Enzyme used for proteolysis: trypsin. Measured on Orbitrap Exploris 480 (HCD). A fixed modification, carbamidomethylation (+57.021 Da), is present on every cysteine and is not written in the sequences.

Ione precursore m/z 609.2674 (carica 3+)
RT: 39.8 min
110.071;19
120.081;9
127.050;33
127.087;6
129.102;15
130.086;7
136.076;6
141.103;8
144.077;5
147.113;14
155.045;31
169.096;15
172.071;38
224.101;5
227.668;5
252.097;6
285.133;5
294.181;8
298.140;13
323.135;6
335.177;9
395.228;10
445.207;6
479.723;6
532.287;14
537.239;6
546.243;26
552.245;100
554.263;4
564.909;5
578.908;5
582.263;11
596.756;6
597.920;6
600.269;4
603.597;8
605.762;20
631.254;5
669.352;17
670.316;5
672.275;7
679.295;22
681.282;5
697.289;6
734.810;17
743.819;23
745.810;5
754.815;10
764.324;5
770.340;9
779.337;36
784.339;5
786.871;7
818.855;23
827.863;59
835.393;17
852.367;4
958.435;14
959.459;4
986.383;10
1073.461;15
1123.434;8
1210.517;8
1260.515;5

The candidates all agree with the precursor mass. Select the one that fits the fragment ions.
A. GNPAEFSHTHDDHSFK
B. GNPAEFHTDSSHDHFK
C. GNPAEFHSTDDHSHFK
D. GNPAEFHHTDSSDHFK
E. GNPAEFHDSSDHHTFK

E, peptide GNPAEFHDSSDHHTFK.

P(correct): 99%
Annotation:
imm H	110.071
imm F	120.081
y(1)-H2O	129.102
y(1)-NH3	130.086
internal-PA-CO	141.103
a(2)	144.077
y(1)	147.113
b(2)-NH3	155.045
internal-PA	169.096
b(2)	172.071
b(3)-NH3	252.097
internal-FH	285.133
y(2)	294.181
internal-PAE	298.140
b(4)-NH3	323.135
y(5)(2+)	335.177
y(3)	395.228
internal-PAEF	445.207
y(8)(2+)	479.723
y(4)	532.287
y(9)(2+)	537.239
y(14)(3+)	552.245
internal-PAEFH	582.263
y(10)-H2O(2+)	596.756
precursor-NH3(3+)	603.597
y(10)(2+)	605.762
y(11)(2+)	679.295
internal-PAEFHD	697.289
y(12)-H2O(2+)	734.810
y(12)(2+)	743.819
y(13)-H2O(2+)	770.340
y(13)(2+)	779.337
y(14)-H2O(2+)	818.855
y(14)(2+)	827.863
y(8)	958.435
y(9)	1073.461
y(10)	1210.517